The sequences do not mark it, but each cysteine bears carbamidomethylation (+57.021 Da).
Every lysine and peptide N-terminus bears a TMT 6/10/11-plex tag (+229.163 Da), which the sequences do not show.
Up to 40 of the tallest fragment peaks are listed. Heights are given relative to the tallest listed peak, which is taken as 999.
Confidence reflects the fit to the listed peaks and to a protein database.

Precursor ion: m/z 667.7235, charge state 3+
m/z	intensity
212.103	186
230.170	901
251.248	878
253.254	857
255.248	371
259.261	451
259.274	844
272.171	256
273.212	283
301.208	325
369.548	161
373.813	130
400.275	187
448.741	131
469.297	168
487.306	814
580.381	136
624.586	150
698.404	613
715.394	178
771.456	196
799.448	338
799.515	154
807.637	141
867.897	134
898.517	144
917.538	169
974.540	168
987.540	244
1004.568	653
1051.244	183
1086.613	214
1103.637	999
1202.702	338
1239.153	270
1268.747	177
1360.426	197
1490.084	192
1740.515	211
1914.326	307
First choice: AVSPNTVVSSNSKPR
Confidence: near certain
Molecular formula: C80[13C]8H151N23[15N]2O27
Calculated mass: 2000.1420 Da
Error: +3.3 ppm
Explained intensity: 52%
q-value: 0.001
Protein: LIM domain-binding protein 3 (MGAL_10B062920, A0A8B6DNG4)
Location: 105-119
Protein's organism: Mytilus galloprovincialis
Marked peaks: 1103.637 -> y8; 230.170 -> tag ion; 487.306 -> b3; 1004.568 -> y7; 698.404 -> b5; 799.448 -> b6; 1202.702 -> y9; 301.208 -> b1; 273.212 -> a1; 272.171 -> y2; 987.540 -> y7-NH3; 1086.613 -> y8-NH3; 771.456 -> a6; 400.275 -> b2; 212.103 -> int. PN; 917.538 -> y6; 469.297 -> b3-H2O; 898.517 -> b7

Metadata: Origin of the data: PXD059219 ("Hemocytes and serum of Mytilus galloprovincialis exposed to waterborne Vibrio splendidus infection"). Sample: Mytilus galloprovincialis. Sample conditions: run type: fraction series; material: hemocytes; tmt mix: 5 control and 5 Vibrio splendidus infected pools; fraction: high pH fraction 7. Digested with trypsin. Acquisition instrument: LTQ Orbitrap Elite.